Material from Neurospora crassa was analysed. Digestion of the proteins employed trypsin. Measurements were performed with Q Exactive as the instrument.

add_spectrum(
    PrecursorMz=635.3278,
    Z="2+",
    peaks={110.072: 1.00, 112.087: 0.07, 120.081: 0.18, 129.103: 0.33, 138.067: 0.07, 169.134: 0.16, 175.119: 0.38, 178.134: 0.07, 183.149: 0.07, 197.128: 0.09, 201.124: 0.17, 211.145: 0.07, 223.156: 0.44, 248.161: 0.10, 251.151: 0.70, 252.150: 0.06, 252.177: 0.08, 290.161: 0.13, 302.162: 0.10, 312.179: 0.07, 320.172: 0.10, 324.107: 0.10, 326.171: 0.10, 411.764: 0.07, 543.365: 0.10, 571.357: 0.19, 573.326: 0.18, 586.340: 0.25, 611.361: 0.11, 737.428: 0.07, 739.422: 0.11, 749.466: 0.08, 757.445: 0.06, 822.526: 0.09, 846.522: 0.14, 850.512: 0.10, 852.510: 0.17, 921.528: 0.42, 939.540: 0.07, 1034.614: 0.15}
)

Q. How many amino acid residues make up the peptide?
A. 10 residues long.

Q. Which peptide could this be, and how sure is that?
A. HLS[Phospho]LQSIVHR (99%)

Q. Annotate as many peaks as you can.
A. immonium H at 110.072; immonium R-NH3 at 112.087; y1 at 175.119; int(SI) at 201.124; a2 at 223.156; b2 at 251.151; y2 at 312.179; b3-H3PO4 at 320.172; precursor-H3PO4^2 at 586.340; y5 at 611.361; y6 at 739.422; y7 at 852.510; y8-H3PO4 at 921.528; y9-H3PO4 at 1034.614